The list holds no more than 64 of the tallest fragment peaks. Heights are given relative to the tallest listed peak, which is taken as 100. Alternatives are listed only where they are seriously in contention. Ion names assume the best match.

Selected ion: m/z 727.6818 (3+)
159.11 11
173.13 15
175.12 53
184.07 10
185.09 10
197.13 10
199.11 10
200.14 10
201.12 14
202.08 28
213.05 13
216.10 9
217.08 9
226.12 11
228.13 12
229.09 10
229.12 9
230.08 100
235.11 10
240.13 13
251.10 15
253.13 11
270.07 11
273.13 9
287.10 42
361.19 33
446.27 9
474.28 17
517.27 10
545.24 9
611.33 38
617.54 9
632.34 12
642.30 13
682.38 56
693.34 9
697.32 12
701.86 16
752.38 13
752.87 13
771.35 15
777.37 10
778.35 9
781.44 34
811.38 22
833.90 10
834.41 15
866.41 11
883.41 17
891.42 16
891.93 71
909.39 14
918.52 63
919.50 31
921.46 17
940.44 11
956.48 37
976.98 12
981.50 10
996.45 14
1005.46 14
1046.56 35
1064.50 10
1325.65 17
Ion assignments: y1 +R (175.12), y2 +W (361.19), y3 +L (474.28), y4 +H (611.33), y5 +A (682.38), y6 +V (781.44), y7 +H (918.52), y8 +Q (1046.56), y11^2+ +NNQ (701.86), y12^2+ +T (752.38), y13^2+ +Y (833.90), y14^2+ +D (891.42), b2 +ND (230.08), b3 +G (287.10), y11-NH3^2+ (693.34), b2-NH3 (213.05), b3-NH3 (270.07), a2 (202.08), int ID-CO (201.12), int TN (216.10), int ID (229.12), y13^2+ 13C (834.41)
Top candidate: NDGIDYTNNQQHVAHLWR
Est. probability: 99%
Alternatives: none found
Chemical formula: C94H137N31O30; Calculated monoisotopic mass: 2180.0148 Da; Intensity explained: 51%; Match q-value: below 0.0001; Protein: CNTNAP2 (MEDL_49520, A0A8S3TT67); Location: 1102-1119; Organism: Mytilus edulis

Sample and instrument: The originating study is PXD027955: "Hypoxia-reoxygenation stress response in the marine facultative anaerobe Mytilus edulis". Source organism: Mytilus edulis. Sample conditions: material: digestive gland mitochondria; extract: phosphoprotein enrichment; treatment: normoxic control. The sample was digested using trypsin. Instrument: Q Exactive.